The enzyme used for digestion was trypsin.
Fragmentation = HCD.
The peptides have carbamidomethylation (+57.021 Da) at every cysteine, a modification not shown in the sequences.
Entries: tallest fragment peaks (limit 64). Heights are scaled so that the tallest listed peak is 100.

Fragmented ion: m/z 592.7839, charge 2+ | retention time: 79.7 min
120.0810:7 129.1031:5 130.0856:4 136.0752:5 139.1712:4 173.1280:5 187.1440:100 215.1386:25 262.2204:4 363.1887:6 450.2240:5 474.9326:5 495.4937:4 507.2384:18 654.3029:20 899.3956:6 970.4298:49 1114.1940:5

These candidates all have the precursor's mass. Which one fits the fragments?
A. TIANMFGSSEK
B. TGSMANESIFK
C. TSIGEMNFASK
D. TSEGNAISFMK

Answer A: TIANMFGSSEK.

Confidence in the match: 0.99
What each peak is:
| m/z | ion |
|---|---|
| 120.0810 | imm F |
| 129.1031 | y1-H2O |
| 130.0856 | y1-NH3 |
| 187.1440 | a2 |
| 215.1386 | b2 |
| 363.1887 | y3 |
| 450.2240 | y4 |
| 507.2384 | y5 |
| 654.3029 | y6 |
| 899.3956 | y8 |
| 970.4298 | y9 |